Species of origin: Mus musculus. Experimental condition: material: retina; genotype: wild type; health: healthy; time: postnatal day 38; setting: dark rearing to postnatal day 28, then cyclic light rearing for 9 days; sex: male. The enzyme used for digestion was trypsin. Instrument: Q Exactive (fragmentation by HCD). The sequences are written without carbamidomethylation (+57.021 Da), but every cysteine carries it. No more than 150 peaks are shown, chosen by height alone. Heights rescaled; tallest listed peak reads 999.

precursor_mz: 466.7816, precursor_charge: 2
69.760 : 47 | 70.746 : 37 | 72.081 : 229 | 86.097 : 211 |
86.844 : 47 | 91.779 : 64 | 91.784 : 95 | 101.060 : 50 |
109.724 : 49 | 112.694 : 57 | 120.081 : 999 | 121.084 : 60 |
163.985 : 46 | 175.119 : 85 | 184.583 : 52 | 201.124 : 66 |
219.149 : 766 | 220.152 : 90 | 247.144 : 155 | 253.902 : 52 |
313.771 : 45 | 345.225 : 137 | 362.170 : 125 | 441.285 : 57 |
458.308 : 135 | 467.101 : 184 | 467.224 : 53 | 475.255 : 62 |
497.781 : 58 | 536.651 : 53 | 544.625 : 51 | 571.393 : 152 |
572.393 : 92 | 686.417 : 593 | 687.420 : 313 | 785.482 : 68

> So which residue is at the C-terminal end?
R, arginine.

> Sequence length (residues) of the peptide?
8 amino acid residues.

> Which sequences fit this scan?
{"FVDILGLR": "almost certain"}

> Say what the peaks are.
175.119 y1, 345.225 y3, 458.308 y4, 571.393 y5, 686.417 y6, 785.482 y7, 247.144 b2, 362.170 b3, 475.255 b4, 441.285 y4-NH3, 219.149 a2, 72.081 imm V, 86.097 imm L/I, 120.081 imm F, 121.084 imm F 13C, 220.152 a2 13C, 572.393 y5 13C, 687.420 y6 13C

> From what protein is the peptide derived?
Beta-catenin-like protein 1 (Ctnnbl1, Q9CWL8), residues 373 to 380.

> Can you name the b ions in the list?
b2, b3 and b4.

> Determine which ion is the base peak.
The peak at m/z 120.081 is assigned to imm F, which represents the immonium ion of phenylalanine.

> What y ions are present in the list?
y1, y3, y4, y5, y6 and y7.